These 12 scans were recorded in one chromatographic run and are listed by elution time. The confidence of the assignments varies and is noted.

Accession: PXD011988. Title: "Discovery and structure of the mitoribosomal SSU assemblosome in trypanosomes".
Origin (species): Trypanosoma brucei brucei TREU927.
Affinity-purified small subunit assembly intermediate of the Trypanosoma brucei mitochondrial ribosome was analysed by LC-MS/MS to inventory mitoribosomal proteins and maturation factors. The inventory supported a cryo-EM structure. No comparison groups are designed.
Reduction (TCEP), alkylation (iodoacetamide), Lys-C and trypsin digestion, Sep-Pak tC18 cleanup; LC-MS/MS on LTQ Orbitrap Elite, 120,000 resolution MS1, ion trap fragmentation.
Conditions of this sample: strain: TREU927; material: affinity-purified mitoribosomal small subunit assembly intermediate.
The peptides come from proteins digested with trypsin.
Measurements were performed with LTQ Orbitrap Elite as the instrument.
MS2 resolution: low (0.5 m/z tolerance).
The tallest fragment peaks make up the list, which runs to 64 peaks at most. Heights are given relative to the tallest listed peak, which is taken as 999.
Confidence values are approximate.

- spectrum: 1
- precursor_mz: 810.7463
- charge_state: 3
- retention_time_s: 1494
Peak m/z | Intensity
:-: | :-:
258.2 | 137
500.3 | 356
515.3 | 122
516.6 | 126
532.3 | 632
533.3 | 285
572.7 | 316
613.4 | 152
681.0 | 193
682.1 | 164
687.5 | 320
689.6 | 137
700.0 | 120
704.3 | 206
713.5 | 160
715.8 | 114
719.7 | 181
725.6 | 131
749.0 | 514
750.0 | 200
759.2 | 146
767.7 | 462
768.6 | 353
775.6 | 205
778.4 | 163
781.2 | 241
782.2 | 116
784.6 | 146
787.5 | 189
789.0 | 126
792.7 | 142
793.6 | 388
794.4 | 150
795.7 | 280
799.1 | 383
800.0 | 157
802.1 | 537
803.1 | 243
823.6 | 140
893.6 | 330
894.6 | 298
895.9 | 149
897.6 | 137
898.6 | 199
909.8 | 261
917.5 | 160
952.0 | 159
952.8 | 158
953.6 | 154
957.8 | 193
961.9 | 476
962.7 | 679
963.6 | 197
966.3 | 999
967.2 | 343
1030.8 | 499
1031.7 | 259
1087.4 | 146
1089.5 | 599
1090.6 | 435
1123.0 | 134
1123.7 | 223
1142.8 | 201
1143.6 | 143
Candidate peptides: none found

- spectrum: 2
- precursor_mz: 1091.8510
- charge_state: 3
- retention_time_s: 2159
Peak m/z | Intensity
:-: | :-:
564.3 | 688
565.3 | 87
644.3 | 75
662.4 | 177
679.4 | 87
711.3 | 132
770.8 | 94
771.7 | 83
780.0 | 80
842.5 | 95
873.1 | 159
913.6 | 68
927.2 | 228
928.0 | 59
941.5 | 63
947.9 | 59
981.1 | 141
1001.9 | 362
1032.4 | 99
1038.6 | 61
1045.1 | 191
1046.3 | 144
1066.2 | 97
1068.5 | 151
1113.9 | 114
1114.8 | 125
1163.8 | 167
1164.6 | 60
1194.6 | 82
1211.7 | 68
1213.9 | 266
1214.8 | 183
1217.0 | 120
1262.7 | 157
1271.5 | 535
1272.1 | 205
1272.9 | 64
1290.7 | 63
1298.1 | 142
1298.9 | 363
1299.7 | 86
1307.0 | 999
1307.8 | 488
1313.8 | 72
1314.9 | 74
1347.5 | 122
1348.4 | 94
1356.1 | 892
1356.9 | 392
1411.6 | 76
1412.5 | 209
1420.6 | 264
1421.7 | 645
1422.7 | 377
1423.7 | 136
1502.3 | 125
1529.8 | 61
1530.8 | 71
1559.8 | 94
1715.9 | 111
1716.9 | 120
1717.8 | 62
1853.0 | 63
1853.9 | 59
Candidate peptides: {"AAEYQVANTVHESESVHPIQQLYN[Deamidated]SGGTSR": "95%"}
Formula: C139H213N41O51
Theoretical neutral mass: 3272.5334 Da
Error: -0.7 ppm
Matched intensity: 64%
Peak labels:
y24 2+ 1307.0
y25 2+ or b24 2+ 1356.1
y6 564.3
y13 1421.7
y23 2+ 1271.5
y13 iso1 1422.7
y27 3+ 1001.9
y22 2+ 1213.9
y26 2+ 1420.6
b17 2+ 927.2
b6 662.4
y21 2+ 1163.8
y16 2+ 873.1
y29 3+ 1068.5
y18 2+ 981.1
b22 2+ 1217.0
b16 iso1 1716.9
y20 2+ 1113.9
b16 1715.9
b19 2+ 1032.4
y8 842.5
y7 679.4
y6 iso1 565.3
y11-NH3 1194.6
y14 2+ 780.0
b6-H2O 644.3
b12 iso1 1314.9
b12 1313.8
b14 iso1 1530.8
y11 1211.7
b17 1853.0
b14 1529.8
b17 iso1 1853.9

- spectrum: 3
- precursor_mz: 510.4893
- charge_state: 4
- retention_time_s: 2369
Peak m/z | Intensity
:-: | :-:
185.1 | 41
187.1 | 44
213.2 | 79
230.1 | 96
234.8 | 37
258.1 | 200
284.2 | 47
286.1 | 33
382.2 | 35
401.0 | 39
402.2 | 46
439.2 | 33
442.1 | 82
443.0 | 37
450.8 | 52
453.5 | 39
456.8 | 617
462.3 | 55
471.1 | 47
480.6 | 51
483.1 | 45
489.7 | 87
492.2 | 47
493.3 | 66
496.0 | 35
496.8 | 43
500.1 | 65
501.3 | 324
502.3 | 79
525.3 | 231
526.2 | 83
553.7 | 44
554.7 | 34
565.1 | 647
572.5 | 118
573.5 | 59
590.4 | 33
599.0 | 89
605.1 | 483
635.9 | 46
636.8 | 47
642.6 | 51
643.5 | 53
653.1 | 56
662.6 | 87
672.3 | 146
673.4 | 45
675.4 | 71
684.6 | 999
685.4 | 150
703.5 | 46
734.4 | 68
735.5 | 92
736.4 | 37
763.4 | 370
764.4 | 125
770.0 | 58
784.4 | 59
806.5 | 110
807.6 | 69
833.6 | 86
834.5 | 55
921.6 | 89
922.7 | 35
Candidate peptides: {"HVC[Carbamidomethyl]AGFPITPDAYAPVGTK plus a calcium ion in place of two protons (+37.947 Da), site not determined": "90%"}
Peak labels:
y13 2+ 684.6
y5 501.3
b5 525.3
b6 672.3
y6 572.5
y8 806.5
y2-H2O 230.1
y7 735.5
b5 iso1 526.2
b8 2+ 442.1
y5 iso1 502.3
y8 iso1 807.6
b13 2+ 734.4
y6 iso1 573.5
b14 2+ 770.0
y12 2+ 635.9
b6 iso1 673.4
y7 iso1 736.4

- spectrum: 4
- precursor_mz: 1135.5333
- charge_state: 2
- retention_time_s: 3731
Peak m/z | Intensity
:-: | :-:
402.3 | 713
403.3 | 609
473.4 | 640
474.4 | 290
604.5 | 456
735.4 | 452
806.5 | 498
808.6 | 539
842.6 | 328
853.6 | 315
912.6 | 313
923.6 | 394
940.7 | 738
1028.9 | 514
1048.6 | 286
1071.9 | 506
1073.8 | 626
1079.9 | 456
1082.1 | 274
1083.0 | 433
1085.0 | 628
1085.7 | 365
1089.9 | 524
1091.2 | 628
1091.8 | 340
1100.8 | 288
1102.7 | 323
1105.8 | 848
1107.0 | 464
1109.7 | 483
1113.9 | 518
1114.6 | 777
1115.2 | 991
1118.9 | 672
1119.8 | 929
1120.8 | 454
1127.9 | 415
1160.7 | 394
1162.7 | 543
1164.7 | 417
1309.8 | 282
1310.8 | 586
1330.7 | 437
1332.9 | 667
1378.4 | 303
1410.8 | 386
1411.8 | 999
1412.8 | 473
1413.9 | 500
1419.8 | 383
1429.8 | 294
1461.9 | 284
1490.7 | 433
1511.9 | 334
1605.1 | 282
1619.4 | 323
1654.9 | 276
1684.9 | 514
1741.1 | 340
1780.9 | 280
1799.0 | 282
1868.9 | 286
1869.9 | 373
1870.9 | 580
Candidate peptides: {"ITGAGGEC[Carbamidomethyl]LTFDQ[Deamidated]LAMMAPTGK": "90%"}
Formula: C96H156N24O33S3
Theoretical neutral mass: 2269.0429 Da
Error: +4.0 ppm
Matched intensity: 25%
Peak labels:
y13 1411.8
y4 402.3
y5 473.4
y12 1310.8
y17 1870.9
y20 2+ 1028.9
y15 1684.9
y8 806.5
y13 iso1 1412.8
y6 604.5
y7 735.4
b18 iso1 1869.9
y10 1048.6
b18 1868.9
b17-NH3 1780.9

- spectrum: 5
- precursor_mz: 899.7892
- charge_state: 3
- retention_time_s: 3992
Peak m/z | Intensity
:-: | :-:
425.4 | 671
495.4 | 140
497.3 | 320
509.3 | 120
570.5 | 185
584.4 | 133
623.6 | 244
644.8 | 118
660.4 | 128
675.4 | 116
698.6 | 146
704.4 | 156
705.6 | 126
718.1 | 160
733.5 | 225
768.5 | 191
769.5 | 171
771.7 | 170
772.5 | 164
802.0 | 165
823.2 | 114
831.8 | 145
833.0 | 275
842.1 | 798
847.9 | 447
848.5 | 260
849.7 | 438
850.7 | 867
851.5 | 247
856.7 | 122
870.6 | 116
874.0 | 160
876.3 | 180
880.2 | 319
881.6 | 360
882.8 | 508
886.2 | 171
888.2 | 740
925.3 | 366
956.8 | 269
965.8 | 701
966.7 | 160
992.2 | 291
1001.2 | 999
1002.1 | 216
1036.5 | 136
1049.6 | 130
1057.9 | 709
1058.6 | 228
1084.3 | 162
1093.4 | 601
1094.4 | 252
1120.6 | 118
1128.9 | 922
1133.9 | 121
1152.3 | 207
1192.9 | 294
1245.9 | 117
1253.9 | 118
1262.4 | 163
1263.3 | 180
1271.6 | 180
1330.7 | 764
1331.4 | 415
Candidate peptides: no peptide assigned

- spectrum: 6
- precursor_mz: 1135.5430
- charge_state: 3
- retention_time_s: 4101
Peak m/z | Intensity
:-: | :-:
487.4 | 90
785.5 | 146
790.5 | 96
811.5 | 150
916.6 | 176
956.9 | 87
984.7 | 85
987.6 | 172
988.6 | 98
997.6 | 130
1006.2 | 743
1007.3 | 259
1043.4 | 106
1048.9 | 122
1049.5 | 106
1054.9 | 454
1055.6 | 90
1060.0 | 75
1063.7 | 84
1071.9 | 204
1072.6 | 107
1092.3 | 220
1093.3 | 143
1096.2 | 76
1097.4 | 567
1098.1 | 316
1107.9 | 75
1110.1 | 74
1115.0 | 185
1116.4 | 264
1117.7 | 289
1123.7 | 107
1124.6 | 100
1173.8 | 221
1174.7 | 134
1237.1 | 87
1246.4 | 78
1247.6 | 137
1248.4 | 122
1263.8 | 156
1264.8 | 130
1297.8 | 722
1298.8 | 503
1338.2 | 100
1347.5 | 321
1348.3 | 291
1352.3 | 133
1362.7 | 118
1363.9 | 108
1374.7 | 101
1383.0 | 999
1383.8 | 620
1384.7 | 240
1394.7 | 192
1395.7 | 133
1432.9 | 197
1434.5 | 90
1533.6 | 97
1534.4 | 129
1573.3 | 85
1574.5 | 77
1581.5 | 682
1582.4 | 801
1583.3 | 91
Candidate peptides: unassigned

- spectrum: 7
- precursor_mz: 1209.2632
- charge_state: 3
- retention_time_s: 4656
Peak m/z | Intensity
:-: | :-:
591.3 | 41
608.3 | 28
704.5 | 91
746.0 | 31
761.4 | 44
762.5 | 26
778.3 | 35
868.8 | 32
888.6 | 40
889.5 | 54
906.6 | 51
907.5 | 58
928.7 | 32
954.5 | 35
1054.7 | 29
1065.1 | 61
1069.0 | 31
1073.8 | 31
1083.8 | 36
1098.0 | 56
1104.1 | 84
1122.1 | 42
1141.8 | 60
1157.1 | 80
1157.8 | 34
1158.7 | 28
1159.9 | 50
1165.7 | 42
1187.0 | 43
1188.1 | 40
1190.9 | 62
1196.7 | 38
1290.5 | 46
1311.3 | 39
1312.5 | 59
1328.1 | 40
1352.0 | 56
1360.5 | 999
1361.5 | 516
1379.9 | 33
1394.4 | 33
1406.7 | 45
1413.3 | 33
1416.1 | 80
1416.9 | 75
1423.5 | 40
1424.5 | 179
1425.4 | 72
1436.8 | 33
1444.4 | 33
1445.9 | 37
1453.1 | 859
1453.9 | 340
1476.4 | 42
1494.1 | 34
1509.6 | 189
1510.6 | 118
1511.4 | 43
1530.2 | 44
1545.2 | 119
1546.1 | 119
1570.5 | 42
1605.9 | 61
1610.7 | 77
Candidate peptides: {"GNAYMALGQPYFALADYNTAAQVLQLSGQ[Deamidated]HQQR": "25%", "GNAYMALGQPYFALADYNTAAQVLQLSGQHQ[Deamidated]QR": "25%", "GNAYMALGQPYFALADYNTAAQVLQLSGQHQQ[Deamidated]R": "25%", "GNAYMALGQPYFALADYN[Deamidated]TAAQVLQLSGQHQQR": "5%"}
Too few site-determining ions to place the modification firmly.
Peak labels under the best match:
y24 2+ 1360.5
y26 2+ 1453.1
y27 2+ 1509.6
y25 2+ 1424.5
y28 2+ 1545.2
y19-H2O 3+ or b7-NH3 704.5
y21 2+ 1157.1
y25-H2O 2+ or y25-NH3 2+ 1416.1
y19 2+ 1065.1
b9-NH3 889.5
b9 906.6
b8-NH3 761.4
b8 778.3
y8 954.5
b27 2+ 1436.8
b6 608.3
b8-NH3 iso1 762.5

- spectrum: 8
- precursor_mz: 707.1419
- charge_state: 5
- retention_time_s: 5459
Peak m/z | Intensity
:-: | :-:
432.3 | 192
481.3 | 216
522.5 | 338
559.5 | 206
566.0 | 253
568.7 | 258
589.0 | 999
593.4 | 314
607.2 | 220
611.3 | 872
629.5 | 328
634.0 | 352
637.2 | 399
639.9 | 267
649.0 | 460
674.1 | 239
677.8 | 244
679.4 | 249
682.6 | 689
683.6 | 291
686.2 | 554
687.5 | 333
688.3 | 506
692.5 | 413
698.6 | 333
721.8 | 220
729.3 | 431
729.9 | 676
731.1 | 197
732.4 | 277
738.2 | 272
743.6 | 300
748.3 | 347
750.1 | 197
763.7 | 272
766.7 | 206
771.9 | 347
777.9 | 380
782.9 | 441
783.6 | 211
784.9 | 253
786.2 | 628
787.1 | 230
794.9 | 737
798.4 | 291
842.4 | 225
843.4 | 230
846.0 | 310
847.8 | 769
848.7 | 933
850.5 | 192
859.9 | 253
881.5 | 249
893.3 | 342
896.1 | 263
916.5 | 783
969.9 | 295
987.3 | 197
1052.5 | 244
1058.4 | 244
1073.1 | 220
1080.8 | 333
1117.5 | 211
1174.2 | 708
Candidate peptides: {"LGEC[Carbamidomethyl]VTNFTDTAYIAHLESSVINEFHLALTK and a calcium ion in place of two protons (+37.947 Da), position not fixed by the fragments": "40%"}
Peak labels:
b16 2+ 916.5
b15 2+ 847.8
b21 2+ 1174.2
y6 682.6
y19 3+ 729.3
y17 3+ 637.2
b19 2+ 1080.8
y6 iso1 683.6
y4 432.3

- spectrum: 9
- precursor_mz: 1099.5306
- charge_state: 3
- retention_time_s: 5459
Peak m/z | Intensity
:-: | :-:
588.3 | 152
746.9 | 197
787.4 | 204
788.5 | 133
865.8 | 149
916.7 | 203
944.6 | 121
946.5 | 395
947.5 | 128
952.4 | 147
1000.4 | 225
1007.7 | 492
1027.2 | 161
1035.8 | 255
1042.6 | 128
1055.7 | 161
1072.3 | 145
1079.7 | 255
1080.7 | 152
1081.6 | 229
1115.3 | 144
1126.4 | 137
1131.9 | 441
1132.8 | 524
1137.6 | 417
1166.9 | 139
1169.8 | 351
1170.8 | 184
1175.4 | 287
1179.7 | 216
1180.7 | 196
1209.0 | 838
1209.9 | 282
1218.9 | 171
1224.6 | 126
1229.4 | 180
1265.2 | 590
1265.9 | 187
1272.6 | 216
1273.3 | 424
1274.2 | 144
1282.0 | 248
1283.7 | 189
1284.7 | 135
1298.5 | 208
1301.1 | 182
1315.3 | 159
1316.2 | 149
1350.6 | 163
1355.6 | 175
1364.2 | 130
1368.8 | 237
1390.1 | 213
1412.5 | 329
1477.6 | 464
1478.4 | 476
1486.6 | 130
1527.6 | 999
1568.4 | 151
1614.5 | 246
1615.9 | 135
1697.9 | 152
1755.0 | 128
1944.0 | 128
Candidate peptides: {"WN[Deamidated]QASVMQPETLLDLSQAGFYEGAANMVPK": "40%", "WNQASVMQ[Deamidated]PETLLDLSQAGFYEGAANMVPK": "25%", "WNQ[Deamidated]ASVMQPETLLDLSQAGFYEGAANMVPK": "10%"}
Too few site-determining ions to place the modification firmly.
Peak labels under the best match:
b28 2+ 1527.6
b18 2+ 1007.7
b27 2+ 1477.6
b11 1273.3
b8 946.5
b26 2+ 1412.5
b19 2+ 1035.8
y10 1079.7
b14 1614.5
y8 787.4
y12 1283.7
y25 2+ or b25 2+ 1355.6
b19-H2O 2+ 1027.2
y5 or b5 588.3
y10 iso1 1080.7
b11 iso1 1274.2
y12 iso1 1284.7
y8 iso1 788.5
b8 iso1 947.5

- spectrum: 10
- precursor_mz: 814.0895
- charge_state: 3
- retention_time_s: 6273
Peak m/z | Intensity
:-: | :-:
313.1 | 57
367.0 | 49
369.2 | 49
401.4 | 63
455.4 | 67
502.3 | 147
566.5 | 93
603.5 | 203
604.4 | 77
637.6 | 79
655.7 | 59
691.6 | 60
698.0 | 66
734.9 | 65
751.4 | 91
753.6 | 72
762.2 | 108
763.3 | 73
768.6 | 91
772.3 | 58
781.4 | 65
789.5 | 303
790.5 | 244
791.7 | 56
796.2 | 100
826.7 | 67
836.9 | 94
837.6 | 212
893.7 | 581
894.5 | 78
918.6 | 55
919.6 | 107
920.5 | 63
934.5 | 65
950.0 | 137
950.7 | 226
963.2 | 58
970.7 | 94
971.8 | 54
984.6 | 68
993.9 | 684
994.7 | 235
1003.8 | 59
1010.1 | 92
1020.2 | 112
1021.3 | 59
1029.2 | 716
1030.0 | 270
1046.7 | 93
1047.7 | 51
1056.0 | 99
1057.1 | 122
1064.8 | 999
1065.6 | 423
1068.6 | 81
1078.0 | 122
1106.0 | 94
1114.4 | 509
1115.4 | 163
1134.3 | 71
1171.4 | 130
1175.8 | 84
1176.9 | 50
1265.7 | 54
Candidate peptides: {"VNVAASLLDNFVEQEWTTILR and a sodium ion in place of a proton (+21.982 Da), position not fixed by the fragments": "90%"}
Peak labels:
y18 2+ 1064.8
y17 2+ 1029.2
y16 2+ 993.9
y14 2+ 893.7
y19 2+ 1114.4
y6 789.5
y5 603.5
y4 502.3
y15 2+ 950.0
y20 2+ 1171.4
y17-H2O 2+ or b18 2+ 1020.2
b14 2+ 762.2
b16 2+ 919.6
y13 2+ 836.9
y8 1046.7
b8-NH3 751.4
b8 or y12 2+ 768.6
y9 1175.8
y5 iso1 604.4
y16-H2O 2+ 984.6
b15 2+ 826.7
b5 455.4
b13 2+ 698.0
y3 401.4
b3 313.1
y7 918.6
b12 1265.7
y8 iso1 1047.7
y9 iso1 1176.9

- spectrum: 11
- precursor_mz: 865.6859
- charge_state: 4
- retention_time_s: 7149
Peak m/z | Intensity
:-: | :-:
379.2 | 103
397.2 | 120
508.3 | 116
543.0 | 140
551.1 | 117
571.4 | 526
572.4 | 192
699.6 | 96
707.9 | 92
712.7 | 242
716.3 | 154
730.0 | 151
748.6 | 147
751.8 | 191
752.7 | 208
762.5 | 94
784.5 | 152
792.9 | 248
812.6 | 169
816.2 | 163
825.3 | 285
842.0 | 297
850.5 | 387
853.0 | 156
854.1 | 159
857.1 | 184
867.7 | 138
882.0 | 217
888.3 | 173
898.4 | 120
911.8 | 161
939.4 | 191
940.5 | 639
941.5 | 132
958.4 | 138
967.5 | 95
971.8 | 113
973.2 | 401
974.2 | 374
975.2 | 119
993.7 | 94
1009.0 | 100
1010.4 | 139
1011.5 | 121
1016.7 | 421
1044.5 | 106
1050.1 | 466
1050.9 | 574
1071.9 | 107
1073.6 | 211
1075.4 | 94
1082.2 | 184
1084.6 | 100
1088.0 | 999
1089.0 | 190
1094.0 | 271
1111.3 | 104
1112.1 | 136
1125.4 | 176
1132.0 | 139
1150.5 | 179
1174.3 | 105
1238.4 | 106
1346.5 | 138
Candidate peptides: {"QALTEVSAFDVLEAADLFAQAFSNALKPAVER with a potassium ion in place of a proton (+37.956 Da) (unlocalised)": "90%"}
Peak labels:
y30 3+ 1088.0
y26 3+ 940.5
y5 571.4
y29 3+ 1050.1
y27 3+ 973.2
y20 2+ 1094.0
y5 iso1 572.4
y21 2+ 1150.5
y7 812.6
b4-NH3 397.2
b10-H2O 1044.5
y10 1084.6
y6 699.6

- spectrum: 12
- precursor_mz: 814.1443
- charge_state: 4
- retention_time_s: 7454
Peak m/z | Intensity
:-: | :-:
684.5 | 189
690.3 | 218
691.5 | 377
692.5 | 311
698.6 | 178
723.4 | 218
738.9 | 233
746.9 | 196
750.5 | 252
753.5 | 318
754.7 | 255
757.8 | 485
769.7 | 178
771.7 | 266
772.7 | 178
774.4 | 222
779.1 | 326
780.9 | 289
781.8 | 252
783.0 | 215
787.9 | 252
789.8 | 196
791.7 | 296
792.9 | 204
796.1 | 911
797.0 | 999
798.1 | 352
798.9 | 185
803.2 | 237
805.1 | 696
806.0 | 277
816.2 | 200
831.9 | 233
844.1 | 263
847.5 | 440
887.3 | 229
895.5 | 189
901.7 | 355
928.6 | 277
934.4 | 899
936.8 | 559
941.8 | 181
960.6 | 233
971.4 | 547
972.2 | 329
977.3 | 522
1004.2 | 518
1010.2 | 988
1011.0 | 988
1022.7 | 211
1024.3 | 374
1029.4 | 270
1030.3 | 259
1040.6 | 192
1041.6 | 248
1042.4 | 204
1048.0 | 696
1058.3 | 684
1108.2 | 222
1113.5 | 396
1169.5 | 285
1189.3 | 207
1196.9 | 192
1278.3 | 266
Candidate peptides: {"ILVQVGEEATVGDAVC[Carbamidomethyl]LIVDEASGVNSDEVK, carrying a potassium ion in place of a proton (+37.956 Da) at an undetermined site": "40%"}
Peak labels:
y9 934.4
y20 2+ 1058.3
y17 2+ 936.8
y8 847.5
y6 691.5
y19 2+ 1029.4
b20 2+ 1041.6
b10 1040.6
b12 1196.9